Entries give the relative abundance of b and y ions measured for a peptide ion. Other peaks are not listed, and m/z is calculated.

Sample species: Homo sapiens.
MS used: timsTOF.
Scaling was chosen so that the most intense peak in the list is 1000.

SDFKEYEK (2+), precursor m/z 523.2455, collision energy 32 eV
276.155 [792] "y2"; 439.219 [221] "y3"; 478.230 [349] "b4"; 568.261 [1000] "y4"; 607.272 [691] "b5"; 696.356 [597] "y5"; 770.336 [490] "b6"; 843.425 [409] "y6"; 899.378 [322] "b7"

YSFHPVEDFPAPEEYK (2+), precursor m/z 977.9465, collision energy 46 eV
535.230 [271] "b4"; 632.283 [659] "b5"; 665.314 [612] "y5"; 736.351 [271] "y6"; 833.404 [600] "y7"; 860.394 [635] "b7"; 975.421 [1000] "b8"; 980.472 [529] "y8"; 1122.489 [506] "b9"; 1219.542 [447] "b10";
1290.579 [788] "b11"; 1420.663 [271] "y12"

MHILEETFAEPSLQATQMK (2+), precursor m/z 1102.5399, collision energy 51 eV
278.153 [1000] "y2"; 495.275 [761] "b4"; 507.260 [500] "y4"; 624.317 [670] "b5"; 706.355 [341] "y6"; 819.439 [330] "y7"; 854.408 [784] "b7"; 1132.567 [386] "y10"; 1201.556 [307] "b10"; 1203.604 [727] "y11"

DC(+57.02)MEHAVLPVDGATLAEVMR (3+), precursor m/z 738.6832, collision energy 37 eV
337.107 [426] "b5^2"; 405.228 [226] "y3"; 407.105 [319] "b3"; 422.160 [285] "b7^2"; 474.253 [357] "y9^2"; 527.228 [332] "b9^2"; 534.270 [387] "y4"; 576.762 [47] "b10^2"; 581.300 [94] "y11^2"; 605.308 [1000] "y5";
629.827 [221] "y12^2"; 634.276 [89] "b11^2"; 662.787 [255] "b12^2"; 673.207 [323] "b5"; 718.392 [251] "y6"; 744.244 [272] "b6"; 748.829 [238] "b14^2"; 819.439 [417] "y7"; 843.312 [294] "b7"; 947.498 [357] "y9";
956.396 [923] "b8"; 1053.449 [281] "b9"; 1062.525 [281] "y10"; 1152.518 [208] "b10"; 1161.593 [115] "y11"; 1267.545 [77] "b11"; 1324.566 [213] "b12"

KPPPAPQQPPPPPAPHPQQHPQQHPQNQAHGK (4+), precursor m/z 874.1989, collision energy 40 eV
323.208 [521] "b3"; 412.230 [367] "y4"; 420.261 [755] "b4"; 422.737 [867] "b8^2"; 471.264 [1000] "b9^2"; 491.298 [459] "b5"; 519.790 [755] "b10^2"; 568.317 [888] "b11^2"; 716.409 [255] "b7"; 782.390 [275] "y7";
844.468 [541] "b8"; 879.443 [398] "y8"; 1047.510 [623] "y18^2"; 1131.555 [908] "y20^2"; 1277.134 [541] "y23^2"

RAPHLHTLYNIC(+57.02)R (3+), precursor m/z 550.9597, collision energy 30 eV
288.174 [745] "b5^2"; 325.198 [239] "b3"; 356.704 [539] "b6^2"; 407.228 [639] "b7^2"; 462.257 [372] "b4"; 463.770 [561] "b8^2"; 538.769 [544] "y8^2"; 545.301 [194] "b9^2"; 562.277 [306] "y4"; 575.341 [1000] "b5";
602.323 [372] "b10^2"; 663.840 [522] "y10^2"; 712.367 [594] "y11^2"; 725.340 [511] "y5"; 738.880 [645] "b12^2"; 838.424 [561] "y6"; 939.472 [144] "y7"; 1076.531 [172] "y8"

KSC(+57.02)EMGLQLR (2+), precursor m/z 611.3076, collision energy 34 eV
288.203 [415] "y2"; 416.262 [159] "y3"; 505.208 [342] "b4"; 529.346 [512] "y4"; 586.367 [598] "y5"; 636.248 [445] "b5"; 693.269 [348] "b6"; 717.408 [1000] "y6"; 806.354 [134] "b7"; 846.450 [677] "y7";
934.412 [256] "b8"; 1006.481 [335] "y8"; 1093.513 [652] "y9"

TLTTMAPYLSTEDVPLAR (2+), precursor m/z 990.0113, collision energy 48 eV
215.139 [344] "b2"; 246.156 [494] "y2"; 316.187 [181] "b3"; 417.234 [353] "b4"; 456.293 [1000] "y4"; 548.275 [663] "b5"; 555.361 [422] "y5"; 619.312 [647] "b6"; 670.388 [331] "y6"; 716.365 [116] "b7";
799.431 [353] "y7"; 879.428 [116] "b8"; 900.479 [266] "y8"; 987.511 [594] "y9"; 992.512 [159] "b9"; 1079.544 [294] "b10"; 1100.595 [216] "y10"; 1180.592 [191] "b11"; 1263.658 [288] "y11"; 1309.634 [31] "b12";
1360.711 [403] "y12"; 1424.661 [116] "b13"; 1431.748 [197] "y13"; 1562.788 [109] "y14"; 1663.836 [188] "y15"

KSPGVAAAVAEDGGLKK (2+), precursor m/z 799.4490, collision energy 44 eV
469.277 [714] "b5"; 502.335 [418] "y5"; 540.314 [796] "b6"; 611.351 [326] "b7"; 617.362 [867] "y6"; 682.388 [969] "b8"; 746.404 [428] "y7"; 781.457 [908] "b9"; 817.441 [1000] "y8"; 916.510 [418] "y9";
981.536 [469] "b11"; 987.547 [612] "y10"; 1058.584 [592] "y11"; 1096.563 [479] "b12"; 1129.621 [194] "y12"; 1228.690 [623] "y13"; 1285.711 [521] "y14"; 1323.690 [653] "b15"; 1382.764 [582] "y15"

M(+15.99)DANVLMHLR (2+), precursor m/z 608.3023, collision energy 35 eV
425.262 [364] "y3"; 448.150 [1000] "b4"; 547.218 [882] "b5"; 556.302 [382] "y4"; 669.386 [882] "y5"; 768.455 [563] "y6"; 882.498 [591] "y7"; 953.535 [427] "y8"; 1068.562 [873] "y9"